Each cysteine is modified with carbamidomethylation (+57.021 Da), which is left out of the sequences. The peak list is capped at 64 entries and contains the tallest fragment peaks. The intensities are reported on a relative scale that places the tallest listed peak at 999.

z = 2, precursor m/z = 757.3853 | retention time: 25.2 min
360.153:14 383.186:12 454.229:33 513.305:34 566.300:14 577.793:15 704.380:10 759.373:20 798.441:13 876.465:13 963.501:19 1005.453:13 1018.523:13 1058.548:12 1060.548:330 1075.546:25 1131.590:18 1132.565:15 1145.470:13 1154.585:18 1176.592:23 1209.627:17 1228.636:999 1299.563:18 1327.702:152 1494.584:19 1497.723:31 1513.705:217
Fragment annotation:
| m/z | ion |
|---|---|
| 704.380 | y6 |
| 876.465 | y8 |
| 963.501 | y9 |
| 1060.548 | y10 |
| 1131.590 | y11 |
| 566.300 | y11++ |
| 1228.636 | y12 |
| 1327.702 | y13 |
| 383.186 | b4 |
| 454.229 | b5 |
Suggested sequence: GEVPAPSTAVEEVTK - 99%
Elemental formula: C65H108N16O25; From protein: methionine--tRNA ligase (PDIGIT_LOCUS11859, A0A9W4UMK2); Protein positions: 617-631; Observed mass: 1512.756 Da; Residues whose order the peaks leave open: G1-E2, T8-A9, V10-K15

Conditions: The material is from Periconia digitata. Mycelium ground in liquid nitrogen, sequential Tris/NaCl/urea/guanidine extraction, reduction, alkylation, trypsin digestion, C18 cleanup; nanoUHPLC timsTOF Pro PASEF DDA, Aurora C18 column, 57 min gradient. The digest was prepared with trypsin. What were the spectra measured on? timsTOF Pro.